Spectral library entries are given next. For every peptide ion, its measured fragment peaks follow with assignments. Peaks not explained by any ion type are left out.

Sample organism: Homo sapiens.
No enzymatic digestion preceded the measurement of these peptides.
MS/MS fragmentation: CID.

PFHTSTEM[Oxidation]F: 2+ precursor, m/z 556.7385
474.199(100) = b8++
524.740(69) = parent-CH4SO++
465.194(62) = b8-H2O++
800.357(35) = b7
313.121(34) = y2
782.347(24) = b7-H2O
947.392(20) = b8
483.236(18) = b4
731.290(14) = y6
382.187(14) = b3
630.244(10) = y5
653.302(8) = b6-H2O
How sure: near certain, 99%

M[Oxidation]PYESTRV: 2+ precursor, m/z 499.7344
467.734(100) = parent-CH4SO++
591.310(38) = y5
462.267(35) = y4
754.373(31) = y6
441.193(20) = b7++
245.095(15) = b2
181.096(9) = b2-CH4SO
426.215(4) = y7++
851.428(4) = y7
390.146(4) = b3-H2O
537.200(4) = b4
How sure: near certain, 99%